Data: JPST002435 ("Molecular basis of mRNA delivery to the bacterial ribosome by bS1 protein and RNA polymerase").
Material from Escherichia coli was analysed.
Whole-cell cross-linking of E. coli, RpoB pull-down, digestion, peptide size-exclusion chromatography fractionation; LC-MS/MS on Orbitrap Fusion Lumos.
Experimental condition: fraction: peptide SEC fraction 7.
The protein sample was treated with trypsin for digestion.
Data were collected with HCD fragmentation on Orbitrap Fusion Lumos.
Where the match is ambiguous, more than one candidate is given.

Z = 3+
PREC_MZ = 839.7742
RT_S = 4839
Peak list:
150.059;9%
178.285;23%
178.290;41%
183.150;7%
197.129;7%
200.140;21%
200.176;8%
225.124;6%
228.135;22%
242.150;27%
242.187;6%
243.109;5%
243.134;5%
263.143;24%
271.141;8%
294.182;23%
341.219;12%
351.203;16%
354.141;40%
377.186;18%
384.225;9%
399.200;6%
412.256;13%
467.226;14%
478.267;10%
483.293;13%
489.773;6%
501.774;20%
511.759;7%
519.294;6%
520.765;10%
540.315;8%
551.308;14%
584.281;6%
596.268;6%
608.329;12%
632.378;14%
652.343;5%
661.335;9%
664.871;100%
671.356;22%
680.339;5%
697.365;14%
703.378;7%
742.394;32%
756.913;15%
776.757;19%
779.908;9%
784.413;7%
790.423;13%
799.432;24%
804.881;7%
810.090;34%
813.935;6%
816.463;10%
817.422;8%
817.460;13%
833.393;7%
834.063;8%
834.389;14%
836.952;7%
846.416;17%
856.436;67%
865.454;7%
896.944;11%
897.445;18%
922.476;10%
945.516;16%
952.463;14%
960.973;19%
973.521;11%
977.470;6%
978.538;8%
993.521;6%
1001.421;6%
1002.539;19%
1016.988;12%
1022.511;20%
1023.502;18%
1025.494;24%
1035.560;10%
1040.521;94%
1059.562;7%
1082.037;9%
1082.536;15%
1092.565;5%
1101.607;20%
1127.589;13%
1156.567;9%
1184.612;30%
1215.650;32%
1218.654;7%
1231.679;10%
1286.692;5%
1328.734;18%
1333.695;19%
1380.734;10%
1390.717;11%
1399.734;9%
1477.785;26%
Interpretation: LQVAAGMANPSPPVGPALGQQGVNIM 99%
Modified residues: none; Formula: C109H181N31O33S2; Explained intensity: 38%; Bonds covered: 17 of 25; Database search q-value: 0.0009; Species: Escherichia coli; Precursor neutral mass: 2516.301 Da; Specificity: one end was not made by the enzyme; Stretches of unproven order: L1-Q2, P10-S11, P13-V14, P16-L18, G19-Q20, Q21-V23
Explained peaks:
y1	150.059
b2-NH3	225.124
b2	242.150
y2	263.143
int. GVN	271.141
int. PPV	294.182
b3	341.219
int. PPVG	351.203
y3	377.186
int. GVNI	384.225
int. QGVN	399.200
b4	412.256
int. PSPPV	478.267
b5	483.293
int. PPVGPA	519.294
b6	540.315
y6	661.335
b7	671.356
b8	742.394
y8	846.416
b9	856.436
b11-H2O	1022.511
b11-NH3	1023.502
b11	1040.521
y11	1127.589
y12	1184.612
b14	1333.695
y14	1380.734
b15	1390.717
y15	1477.785